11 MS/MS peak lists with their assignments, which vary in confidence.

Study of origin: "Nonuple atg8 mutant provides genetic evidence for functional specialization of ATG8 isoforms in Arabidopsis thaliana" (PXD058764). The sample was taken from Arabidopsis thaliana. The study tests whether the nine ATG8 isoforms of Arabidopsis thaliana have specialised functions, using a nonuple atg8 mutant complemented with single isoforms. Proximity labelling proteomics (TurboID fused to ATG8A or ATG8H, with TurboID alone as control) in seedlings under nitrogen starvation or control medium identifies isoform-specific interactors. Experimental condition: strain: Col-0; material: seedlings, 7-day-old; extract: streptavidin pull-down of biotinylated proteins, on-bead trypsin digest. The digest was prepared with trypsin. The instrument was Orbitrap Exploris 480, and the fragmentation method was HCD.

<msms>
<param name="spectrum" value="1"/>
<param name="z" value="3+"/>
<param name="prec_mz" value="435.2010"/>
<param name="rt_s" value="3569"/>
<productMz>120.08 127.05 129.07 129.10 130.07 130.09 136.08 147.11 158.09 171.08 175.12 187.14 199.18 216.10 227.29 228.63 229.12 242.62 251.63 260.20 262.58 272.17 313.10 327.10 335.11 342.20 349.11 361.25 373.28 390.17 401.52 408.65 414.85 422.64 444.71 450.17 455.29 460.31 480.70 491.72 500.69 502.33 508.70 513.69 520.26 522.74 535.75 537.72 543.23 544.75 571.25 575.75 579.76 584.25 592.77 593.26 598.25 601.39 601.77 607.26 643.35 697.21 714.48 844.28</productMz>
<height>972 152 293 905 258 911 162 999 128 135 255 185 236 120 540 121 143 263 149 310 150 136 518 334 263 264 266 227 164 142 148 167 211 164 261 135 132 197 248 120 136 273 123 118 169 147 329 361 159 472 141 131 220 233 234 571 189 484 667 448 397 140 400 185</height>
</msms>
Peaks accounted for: y_1 (147.11); y_2 (260.20); y_3 (361.25); y_4 (460.31); y_9^2 (544.75); y_10^2 (601.77); y_10^3 (401.52); b_2 (216.10); b_6 (697.21); b_7 (844.28); y_1-H2O (129.10); y_1-NH3 (130.09); y_9-H2O^2 (535.75); y_10-H2O^2 (592.77); y_10-NH3^2 (593.26); immonium F (120.08)
Hits:
1. TNAENEFVTIK and a potassium ion in place of a proton (+37.956 Da), position not fixed by the fragments, 0.90
Precursor neutral mass: 1302.581 Da

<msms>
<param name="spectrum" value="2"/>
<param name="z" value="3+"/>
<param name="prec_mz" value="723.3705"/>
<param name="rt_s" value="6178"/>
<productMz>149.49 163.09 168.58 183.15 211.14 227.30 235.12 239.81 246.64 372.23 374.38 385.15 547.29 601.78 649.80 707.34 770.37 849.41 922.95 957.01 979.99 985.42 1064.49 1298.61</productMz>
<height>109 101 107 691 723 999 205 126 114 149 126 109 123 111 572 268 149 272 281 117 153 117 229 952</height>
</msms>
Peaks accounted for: y_6 (707.34); y_9 (1064.49); y_11 (1298.61); y_11^2 (649.80); y_14^2 (770.37); y_16^2 (849.41); y_17^2 (922.95); b_2 (211.14); a_2 (183.15); int(PH) (235.12)
Hits:
1. IPLFSAAGLPHN(deam)EIAAQIC(mmts)R, 0.85
Formula: C96H154N26O27S2
Monoisotopic mass: 2167.0918 Da
Precursor neutral mass: 2167.090 Da

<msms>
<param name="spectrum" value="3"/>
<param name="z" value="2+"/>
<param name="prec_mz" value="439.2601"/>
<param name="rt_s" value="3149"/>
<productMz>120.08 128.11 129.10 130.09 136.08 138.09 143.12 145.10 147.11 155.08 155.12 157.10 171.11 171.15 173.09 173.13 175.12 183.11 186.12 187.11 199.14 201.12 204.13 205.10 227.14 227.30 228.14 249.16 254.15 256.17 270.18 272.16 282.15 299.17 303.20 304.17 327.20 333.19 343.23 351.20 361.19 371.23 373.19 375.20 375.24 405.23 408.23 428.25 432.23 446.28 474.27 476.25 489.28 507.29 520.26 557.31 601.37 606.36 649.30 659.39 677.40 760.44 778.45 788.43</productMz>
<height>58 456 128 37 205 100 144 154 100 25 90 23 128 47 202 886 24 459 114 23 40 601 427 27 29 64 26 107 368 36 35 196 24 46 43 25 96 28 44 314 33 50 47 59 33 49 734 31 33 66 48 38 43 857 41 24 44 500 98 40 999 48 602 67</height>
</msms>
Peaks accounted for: y_1 (147.11); y_2 (204.13); y_3 (351.20); y_4 (408.23); y_5 (507.29); y_5^2 (254.15); y_6 (606.36); y_7 (677.40); y_8 (778.45); b_2 (201.12); b_3 (272.16); b_4 (371.23); y_1-H2O (129.10); y_1-NH3 (130.09); y_2-H2O (186.12); y_2-NH3 (187.11); y_3-H2O (333.19); y_8-H2O (760.44); b_2-H2O (183.11); a_2 (173.13); a_4 (343.23); int(AV-CO) (143.12); int(TA-CO) (145.10); int(TA-H2O) (155.08); int(VG) (157.10); int(AV) (171.11); int(VV-CO) (171.15); int(TA) (173.09); int(VV) (199.14); int(GF) (205.10); int(VVG) (256.17); int(AVV) (270.18); int(VGF) (304.17); int(AVVG) (327.20); int(VGFG) (361.19); immonium F (120.08)
Hits:
1. VTAVVGFGK, 0.99
Formula: C41H68N10O11
Monoisotopic mass: 876.5069 Da
Precursor neutral mass: 876.506 Da

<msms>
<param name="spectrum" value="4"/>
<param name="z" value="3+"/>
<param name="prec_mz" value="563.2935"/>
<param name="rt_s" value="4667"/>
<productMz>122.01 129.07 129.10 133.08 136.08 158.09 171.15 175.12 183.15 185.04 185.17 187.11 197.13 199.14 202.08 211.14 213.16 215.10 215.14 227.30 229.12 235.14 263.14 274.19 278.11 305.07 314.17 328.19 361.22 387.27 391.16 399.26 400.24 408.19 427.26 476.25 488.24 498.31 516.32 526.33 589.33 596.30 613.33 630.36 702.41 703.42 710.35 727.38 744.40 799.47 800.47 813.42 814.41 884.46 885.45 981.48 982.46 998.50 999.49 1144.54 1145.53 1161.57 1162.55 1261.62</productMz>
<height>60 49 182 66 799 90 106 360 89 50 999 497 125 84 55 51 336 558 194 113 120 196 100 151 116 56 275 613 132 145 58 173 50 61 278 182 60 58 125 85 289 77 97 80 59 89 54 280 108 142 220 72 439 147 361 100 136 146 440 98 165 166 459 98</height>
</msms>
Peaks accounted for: none
Hits: no confident match
Precursor neutral mass: 1686.859 Da

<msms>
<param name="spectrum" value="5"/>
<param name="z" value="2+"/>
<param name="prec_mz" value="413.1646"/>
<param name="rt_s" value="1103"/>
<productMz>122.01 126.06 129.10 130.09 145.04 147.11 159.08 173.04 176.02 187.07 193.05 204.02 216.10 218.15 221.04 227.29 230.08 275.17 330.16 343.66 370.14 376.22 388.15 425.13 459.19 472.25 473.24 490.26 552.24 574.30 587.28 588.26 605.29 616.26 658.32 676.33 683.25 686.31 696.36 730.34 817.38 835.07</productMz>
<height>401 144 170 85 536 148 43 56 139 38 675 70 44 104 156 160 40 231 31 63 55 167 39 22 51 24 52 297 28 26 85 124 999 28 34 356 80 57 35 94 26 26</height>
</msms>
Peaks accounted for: y_1 (147.11); y_2 (218.15); y_3 (275.17); y_4 (376.22); y_5 (490.26); y_6 (605.29); y_7 (676.33); b_2 (221.04); y_1-H2O (129.10); y_1-NH3 (130.09); y_5-H2O (472.25); y_5-NH3 (473.24); y_6-H2O (587.28); y_6-NH3 (588.26); y_7-H2O (658.32); y_7-NH3^2 (330.16); a_1 (122.01); a_2 (193.05); int(TG) (159.08); int(AD) (187.07); int(NT) (216.10); int(DN) (230.08); int(DNTG) (388.15)
Hits:
1. C(mmts)ADNTGAK, 0.99
Formula: C30H52N10O13S2
Monoisotopic mass: 824.3157 Da
Precursor neutral mass: 824.315 Da

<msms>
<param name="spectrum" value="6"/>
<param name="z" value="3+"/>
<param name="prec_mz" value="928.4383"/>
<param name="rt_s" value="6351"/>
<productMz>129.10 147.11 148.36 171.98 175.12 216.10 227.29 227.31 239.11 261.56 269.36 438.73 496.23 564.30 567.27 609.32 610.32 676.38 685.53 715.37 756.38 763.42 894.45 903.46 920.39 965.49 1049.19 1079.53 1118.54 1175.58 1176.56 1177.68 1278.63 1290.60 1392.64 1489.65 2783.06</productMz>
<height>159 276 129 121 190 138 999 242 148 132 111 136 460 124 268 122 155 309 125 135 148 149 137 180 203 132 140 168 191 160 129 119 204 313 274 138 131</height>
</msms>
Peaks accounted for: y_1 (147.11); y_4 (496.23); y_5 (609.32); y_6 (756.38); y_7 (903.46); y_9 (1118.54); y_10 (1175.58); y_11 (1290.60); b_2 (239.11); b_7 (676.38); b_8 (763.42); b_9 (894.45); b_10 (965.49); b_11 (1079.53); b_14 (1278.63); y_1-H2O (129.10); b_9-H2O^2 (438.73); b_12-NH3^2 (567.27); int(NT) (216.10)
Hits:
1. HTGPGILSMANAGANTN(deam)GSQFFIC(mmts)TVK, 0.85
Formula: C119H187N33O38S3
Monoisotopic mass: 2782.2877 Da
Precursor neutral mass: 2782.293 Da

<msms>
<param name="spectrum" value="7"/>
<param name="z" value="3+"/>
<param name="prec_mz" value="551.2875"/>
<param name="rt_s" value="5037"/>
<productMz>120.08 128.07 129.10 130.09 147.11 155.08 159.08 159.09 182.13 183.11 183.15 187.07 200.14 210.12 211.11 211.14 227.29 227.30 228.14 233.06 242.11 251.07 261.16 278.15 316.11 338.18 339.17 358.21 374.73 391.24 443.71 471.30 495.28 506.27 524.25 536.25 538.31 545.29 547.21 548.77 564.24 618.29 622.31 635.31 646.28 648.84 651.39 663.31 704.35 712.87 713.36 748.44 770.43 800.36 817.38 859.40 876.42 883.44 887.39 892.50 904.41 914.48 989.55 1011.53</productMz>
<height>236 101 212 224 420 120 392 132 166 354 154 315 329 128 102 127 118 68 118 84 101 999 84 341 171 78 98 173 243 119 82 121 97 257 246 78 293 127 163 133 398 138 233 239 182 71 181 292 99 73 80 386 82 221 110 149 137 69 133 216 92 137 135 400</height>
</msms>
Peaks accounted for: y_1 (147.11); y_2 (278.15); y_3 (391.24); y_4 (538.31); y_5 (651.39); y_6 (748.44); y_6^2 (374.73); y_8 (892.50); y_9 (989.55); y_9^2 (495.28); y_12^2 (648.84); y_13^2 (712.87); b_2 (228.14); b_5 (564.24); b_6 (663.31); b_8 (817.38); b_9 (904.41); y_1-H2O (129.10); y_1-NH3 (130.09); y_13-NH3^2 (704.35); b_2-H2O (210.12); b_2-NH3 (211.11); b_3-H2O (338.18); b_3-NH3 (339.17); b_5-NH3 (547.21); b_6-NH3 (646.28); b_8-NH3 (800.36); b_9-NH3 (887.39); a_2 (200.14); a_5 (536.25); a_6 (635.31); a_9 (876.42); p-H2O^3 (545.29); int(PG) (155.08); int(PI-CO) (183.15); int(PI) (211.14); int(PGS) (242.11); int(IF) (261.16); int(PIF) (358.21); int(PIFI) (471.30); immonium F (120.08); y_13^2+i (713.36)
Hits:
1. QVQGEVPGSPIFIMK with a sodium ion in place of a proton (+21.982 Da) (unlocalised), 0.90
Precursor neutral mass: 1650.841 Da

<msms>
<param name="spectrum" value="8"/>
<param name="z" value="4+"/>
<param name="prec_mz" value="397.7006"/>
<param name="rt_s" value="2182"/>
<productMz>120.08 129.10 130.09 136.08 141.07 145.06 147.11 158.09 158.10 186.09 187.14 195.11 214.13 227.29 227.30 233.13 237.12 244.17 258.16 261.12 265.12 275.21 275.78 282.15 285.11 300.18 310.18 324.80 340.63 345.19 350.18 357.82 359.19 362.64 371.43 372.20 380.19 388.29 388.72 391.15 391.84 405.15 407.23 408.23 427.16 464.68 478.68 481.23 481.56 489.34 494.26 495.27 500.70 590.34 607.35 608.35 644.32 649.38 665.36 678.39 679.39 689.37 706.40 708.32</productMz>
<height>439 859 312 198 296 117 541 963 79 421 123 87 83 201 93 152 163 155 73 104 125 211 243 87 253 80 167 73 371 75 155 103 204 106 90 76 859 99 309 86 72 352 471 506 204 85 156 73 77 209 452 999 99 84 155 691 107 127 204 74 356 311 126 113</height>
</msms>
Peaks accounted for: y_1 (147.11); y_2 (275.21); y_3 (388.29); y_4 (489.34); b_2 (258.16); b_3 (372.20); b_6^2 (362.64); b_7^2 (427.16); b_8^2 (500.70); b_12^3 (481.23); y_1-H2O (129.10); y_1-NH3 (130.09); immonium F (120.08); b_12^3+i (481.56)
Hits:
1. RTNAENEFVTIKK, carrying a calcium ion in place of two protons (+37.947 Da) at an undetermined site, 0.90
Precursor neutral mass: 1586.773 Da

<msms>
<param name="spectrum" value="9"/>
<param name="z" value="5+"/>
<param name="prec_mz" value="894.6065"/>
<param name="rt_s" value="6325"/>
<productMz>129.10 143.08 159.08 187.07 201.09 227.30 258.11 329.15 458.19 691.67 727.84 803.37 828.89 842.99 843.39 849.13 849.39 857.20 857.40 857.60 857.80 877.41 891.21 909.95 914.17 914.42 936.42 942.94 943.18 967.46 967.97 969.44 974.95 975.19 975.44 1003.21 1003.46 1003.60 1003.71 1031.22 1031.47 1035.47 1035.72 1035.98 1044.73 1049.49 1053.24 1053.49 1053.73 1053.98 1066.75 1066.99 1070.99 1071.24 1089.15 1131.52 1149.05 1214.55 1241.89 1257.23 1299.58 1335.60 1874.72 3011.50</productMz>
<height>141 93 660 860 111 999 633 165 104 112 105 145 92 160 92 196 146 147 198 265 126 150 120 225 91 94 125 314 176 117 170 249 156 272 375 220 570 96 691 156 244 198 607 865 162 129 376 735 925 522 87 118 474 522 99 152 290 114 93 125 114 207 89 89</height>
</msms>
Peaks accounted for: y_15^2 (909.95); y_16^2 (967.46); y_19^2 (1149.05); y_22^2 (1335.60); y_23^3 (936.42); y_24^3 (969.44); y_28^3 (1131.52); y_32^3 (1299.58); b_2 (187.07); b_3 (258.11); b_4 (329.15); b_5 (458.19); y_7-H2O (857.40); a_2 (159.08); y_16^2+i (967.97)
Hits:
1. DAAAELEDFIKQDDVHDEEPEHDAFRLPTEEELEEEAR isolated at M+2, 0.90
Formula: C190H284N50O75
Monoisotopic mass: 4465.9946 Da
Precursor neutral mass: 4467.996 Da (M+2 peak)

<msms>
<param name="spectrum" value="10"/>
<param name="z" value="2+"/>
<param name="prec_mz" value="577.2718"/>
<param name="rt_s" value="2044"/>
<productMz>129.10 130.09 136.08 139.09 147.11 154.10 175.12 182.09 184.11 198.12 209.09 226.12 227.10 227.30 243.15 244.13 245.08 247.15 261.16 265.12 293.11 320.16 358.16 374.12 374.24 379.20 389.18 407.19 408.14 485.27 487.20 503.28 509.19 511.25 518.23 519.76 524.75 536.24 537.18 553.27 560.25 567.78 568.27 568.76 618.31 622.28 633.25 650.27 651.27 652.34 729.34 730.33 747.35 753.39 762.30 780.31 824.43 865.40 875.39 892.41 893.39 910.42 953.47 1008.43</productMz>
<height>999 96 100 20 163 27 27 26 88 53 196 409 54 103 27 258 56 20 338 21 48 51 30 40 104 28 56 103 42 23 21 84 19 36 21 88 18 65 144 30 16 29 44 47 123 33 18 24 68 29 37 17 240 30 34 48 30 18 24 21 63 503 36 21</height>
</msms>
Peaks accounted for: y_1 (147.11); y_2 (261.16); y_3 (374.24); y_4 (503.28); y_5 (618.31); y_6 (747.35); y_7 (910.42); y_8^2 (519.76); b_2 (244.13); b_3 (407.19); b_4 (536.24); b_5 (651.27); b_6 (780.31); b_7 (893.39); y_1-H2O (129.10); y_1-NH3 (130.09); y_2-H2O (243.15); y_4-H2O (485.27); y_6-H2O (729.34); y_6-NH3 (730.33); y_7-H2O (892.41); y_8-NH3^2 (511.25); b_2-H2O (226.12); b_2-NH3 (227.10); b_3-H2O (389.18); b_4-H2O (518.23); b_5-H2O (633.25); b_6-H2O (762.30); b_7-H2O (875.39); a_3 (379.20); a_7 (865.40); p-NH3^2 (568.76); int(ED) (245.08); int(YE-CO) (265.12); int(YE) (293.11); int(DEI) (358.16); int(EDE) (374.12); int(YED) (408.14); int(EDEI) (487.20); int(YEDE) (537.18); immonium Y (136.08)
Hits:
1. (fo)-SKYEDEINK, 0.80
2. S(fo)KYEDEINK, 0.10
Precursor neutral mass: 1152.529 Da

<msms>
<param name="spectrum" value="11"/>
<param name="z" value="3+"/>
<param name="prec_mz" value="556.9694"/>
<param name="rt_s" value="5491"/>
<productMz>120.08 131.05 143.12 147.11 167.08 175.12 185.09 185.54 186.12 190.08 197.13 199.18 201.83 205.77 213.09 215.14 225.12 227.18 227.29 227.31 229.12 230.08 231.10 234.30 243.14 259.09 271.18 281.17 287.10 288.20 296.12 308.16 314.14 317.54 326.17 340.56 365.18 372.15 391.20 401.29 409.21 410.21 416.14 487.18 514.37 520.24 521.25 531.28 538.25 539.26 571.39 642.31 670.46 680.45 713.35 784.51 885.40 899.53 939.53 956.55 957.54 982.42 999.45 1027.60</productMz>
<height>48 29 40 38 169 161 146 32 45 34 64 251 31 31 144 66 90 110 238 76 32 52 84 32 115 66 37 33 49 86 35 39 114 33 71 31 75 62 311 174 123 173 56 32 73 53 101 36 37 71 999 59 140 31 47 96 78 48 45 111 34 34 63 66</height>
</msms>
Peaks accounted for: y_1 (175.12); y_2 (288.20); y_3 (401.29); y_4 (514.37); y_5 (571.39); y_6 (670.46); y_7 (784.51); y_8 (899.53); y_9 (956.55); y_10 (1027.60); b_2 (227.18); b_6 (642.31); b_7 (713.35); b_9 (885.40); b_10 (999.45); y_2-NH3 (271.18); y_9-NH3 (939.53); b_10-NH3 (982.42); a_2 (199.18); int(LD) (229.12); int(DN) (230.08); int(GDN) (287.10); int(N(deam)GQA) (372.15); int(DN(deam)GQ) (416.14)
Hits:
1. ILDN(deam)GQAGDNVGLLLR, 0.90
2. ILDNGQ(deam)AGDNVGLLLR, 0.05
Formula: C71H121N21O25
Monoisotopic mass: 1667.8842 Da
Precursor neutral mass: 1667.886 Da